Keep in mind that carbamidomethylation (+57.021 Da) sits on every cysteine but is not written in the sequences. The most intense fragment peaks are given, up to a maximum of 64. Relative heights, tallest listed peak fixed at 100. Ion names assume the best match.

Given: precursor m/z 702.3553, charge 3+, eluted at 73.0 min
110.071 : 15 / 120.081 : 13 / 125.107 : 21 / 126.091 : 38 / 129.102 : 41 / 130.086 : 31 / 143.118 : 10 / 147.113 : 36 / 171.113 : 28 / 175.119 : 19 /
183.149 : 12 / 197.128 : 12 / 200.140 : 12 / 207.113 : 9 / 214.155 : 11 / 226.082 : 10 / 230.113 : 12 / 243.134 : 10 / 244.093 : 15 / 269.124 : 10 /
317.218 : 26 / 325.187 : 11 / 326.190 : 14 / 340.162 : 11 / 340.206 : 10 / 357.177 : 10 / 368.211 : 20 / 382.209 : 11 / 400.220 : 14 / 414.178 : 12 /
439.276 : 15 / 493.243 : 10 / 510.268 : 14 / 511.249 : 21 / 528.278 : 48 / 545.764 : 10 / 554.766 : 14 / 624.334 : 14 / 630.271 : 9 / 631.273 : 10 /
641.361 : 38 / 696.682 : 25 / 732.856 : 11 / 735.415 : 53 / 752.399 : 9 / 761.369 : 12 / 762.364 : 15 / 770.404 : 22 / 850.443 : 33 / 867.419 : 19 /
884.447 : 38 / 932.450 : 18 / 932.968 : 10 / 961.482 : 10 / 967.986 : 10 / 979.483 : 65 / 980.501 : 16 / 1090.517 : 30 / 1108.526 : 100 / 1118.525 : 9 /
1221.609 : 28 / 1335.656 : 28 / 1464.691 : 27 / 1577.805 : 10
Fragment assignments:
m/z 147.113: y1 +K
m/z 317.218: y3 +GL
m/z 735.415: y6 +FRD
m/z 368.211: y6++
m/z 850.443: y7 +D
m/z 979.483: y8 +E
m/z 1108.526: y9 +E
m/z 554.766: y9++
m/z 1221.609: y10 +I
m/z 1335.656: y11 +N
m/z 1464.691: y12 +E
m/z 732.856: y12++
m/z 932.450: y16++
m/z 171.113: b1 +[Acetyl]-K
m/z 400.220: b4 +AGT
m/z 528.278: b5 +Q
m/z 641.361: b6 +I
m/z 770.404: b7 +E
m/z 884.447: b8 +N
m/z 129.102: y1-H2O
m/z 130.086: y1-NH3
m/z 961.482: y8-H2O
m/z 1090.517: y9-H2O
m/z 545.764: y9-H2O++
m/z 382.209: b4-H2O
m/z 510.268: b5-H2O
m/z 511.249: b5-NH3
m/z 624.334: b6-NH3
m/z 752.399: b7-H2O
m/z 867.419: b8-NH3
m/z 980.501: b9-NH3
m/z 143.118: a1
m/z 214.155: a2
m/z 696.682: parent-NH3+++
m/z 226.082: int EN-H2O
m/z 230.113: int TQ
m/z 243.134: int IE
m/z 244.093: int EN
m/z 357.177: int IEN
m/z 120.081: imm(F)
Matches:
#1 [Acetyl]-KAGTQIENIEEDFRDGLK, probability 0.99
Modifications: acetylation on the N-terminus
Monoisotopic mass: 2104.0437 Da
Precursor error: +0.2 ppm
Intensity explained: 76%
Source protein: Alpha-actinin-1 (ACTN1, P12814)
Protein positions: 47-64
Neutral mass: 2104.044 Da
Order taken from the database: G3-T4, F13-D15, G16-L17

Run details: Sample species: Homo sapiens. Sample conditions: clinical group: histologically normal; time: adult; material: rectum; extract: SDS-PAGE gel protein fractionation; method: gel fractionation, LTQ Orbitrap Elite; fraction: 11. Digestion: trypsin. The fragmentation method was HCD.